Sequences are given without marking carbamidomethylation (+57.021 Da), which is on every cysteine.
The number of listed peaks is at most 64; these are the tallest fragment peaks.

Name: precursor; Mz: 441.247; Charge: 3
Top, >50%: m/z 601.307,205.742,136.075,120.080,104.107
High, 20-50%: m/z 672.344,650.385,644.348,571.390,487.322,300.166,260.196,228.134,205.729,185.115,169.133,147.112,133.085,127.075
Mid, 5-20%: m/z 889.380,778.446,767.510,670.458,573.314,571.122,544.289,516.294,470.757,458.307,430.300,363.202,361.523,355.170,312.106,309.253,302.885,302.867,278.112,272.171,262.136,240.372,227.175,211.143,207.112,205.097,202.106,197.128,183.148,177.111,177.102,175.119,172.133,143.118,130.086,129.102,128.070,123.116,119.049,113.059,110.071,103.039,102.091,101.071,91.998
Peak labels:
147.112: y1
260.196: y2
430.300: y4
487.322: y5
650.385: y6
778.446: y8
300.166: b2
544.289: b4
601.307: b5
672.344: b6
129.102: y1-H2O
130.086: y1-NH3
272.171: a2
516.294: a4
573.314: a5
644.348: a6
228.134: int. GGL
278.112: int. YGG
120.080: Imm-F
136.075: Imm-Y
Proposed peptide: (+42.01)-RTPFGAYGGLLK (high)
Modified residues: acetylation on the N-terminus; Monoisotopic mass: 1320.7190 Da; Cleavages seen: 8 of 11; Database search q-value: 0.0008; Precursor neutral mass: 1320.719 Da

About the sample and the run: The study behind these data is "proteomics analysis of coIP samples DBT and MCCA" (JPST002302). The sample was taken from Mus musculus. Sample details: genotype: wild type; treatment: IgG control pull-down. Proteins were proteolysed with trypsin. Data were collected with HCD fragmentation on Q Exactive.